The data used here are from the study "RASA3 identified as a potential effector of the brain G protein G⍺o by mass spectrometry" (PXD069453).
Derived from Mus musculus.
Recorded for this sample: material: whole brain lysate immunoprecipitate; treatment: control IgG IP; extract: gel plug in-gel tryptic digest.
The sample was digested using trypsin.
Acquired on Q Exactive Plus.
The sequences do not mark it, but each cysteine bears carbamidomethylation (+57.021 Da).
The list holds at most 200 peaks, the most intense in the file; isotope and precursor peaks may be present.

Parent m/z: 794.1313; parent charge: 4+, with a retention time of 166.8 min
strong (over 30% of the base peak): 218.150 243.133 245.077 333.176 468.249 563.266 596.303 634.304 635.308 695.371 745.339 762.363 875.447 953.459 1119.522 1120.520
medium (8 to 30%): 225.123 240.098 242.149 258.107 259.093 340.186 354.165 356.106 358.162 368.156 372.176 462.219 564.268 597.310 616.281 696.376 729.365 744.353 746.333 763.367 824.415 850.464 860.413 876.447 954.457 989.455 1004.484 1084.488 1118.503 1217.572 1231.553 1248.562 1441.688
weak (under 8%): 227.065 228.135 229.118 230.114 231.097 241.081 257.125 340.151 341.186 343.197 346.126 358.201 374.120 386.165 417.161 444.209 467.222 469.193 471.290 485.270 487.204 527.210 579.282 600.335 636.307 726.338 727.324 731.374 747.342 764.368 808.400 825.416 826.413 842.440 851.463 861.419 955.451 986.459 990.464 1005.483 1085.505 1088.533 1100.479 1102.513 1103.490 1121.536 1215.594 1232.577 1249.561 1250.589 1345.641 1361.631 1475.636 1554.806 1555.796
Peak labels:
218.150: y2 +AK
333.176: y3 +D
462.219: y4 +E
563.266: y5 +T
634.304: y6 +A
762.363: y7 +Q
875.447: y8 +L
1004.484: y9 +E
1119.522: y10 +D
1248.562: y11 +E
1361.631: y12 +L
340.186: b3 +(+26)-ALE
468.249: b4 +Q
596.303: b5 +Q
695.371: b6 +V
824.415: b7 +E
953.459: b8 +E
1084.488: b9 +M
1441.688: b12 +KTQ
1085.505: b18 2+
444.209: y4-H2O
744.353: y7-H2O
745.339: y7-NH3
1102.513: y19-NH3 2+
579.282: b5-NH3
225.123: internal-LE-H2O
227.065: internal-ED-H2O
228.135: internal-QV
229.118: internal-VE
230.114: internal-TQ
231.097: internal-TE
240.098: internal-EQ-H2O
241.081: internal-EE-H2O
242.149: internal-QL
243.133: internal-LE
245.077: internal-ED
257.125: internal-QQ
258.107: internal-EQ
259.093: internal-EE
340.151: internal-VEE-H2O
343.197: internal-TQL
346.126: internal-TED
354.165: internal-LEE-H2O
356.106: internal-EDE-H2O
358.162: internal-VEE
368.156: internal-EQQ-H2O
372.176: internal-LEE
374.120: internal-EDE
386.165: internal-EQQ
417.161: internal-ATED
471.290: internal-KTQL
487.204: internal-ELED
341.186: b3 13C
564.268: y5 13C
597.310: b5 13C
635.308: y6 13C
636.307: y6 13C2
696.376: b6 13C
763.367: y7 13C
764.368: y7 13C2
825.416: b7 13C
826.413: b7 13C2
876.447: y8 13C
954.457: b8 13C
1005.483: y9 13C
1120.520: y10 13C
1249.561: y11 13C
Likeliest peptide: (+26)-ALEQQVEEMKTQLEELEDELQATEDAK (confidence 0.90)
Modified residues: an acetaldehyde adduct on the N-terminus; Calculated monoisotopic mass: 3172.4969 Da; Share of listed intensity explained: 83%; Backbone bonds with an ion: 19 of 26; Protein match: Myosin-9 (Myh9, Q8VDD5); Measured neutral mass: 3172.496 Da; Residues whose order the peaks leave open: A1-E3, K10-Q12, L13-E15, A26-K27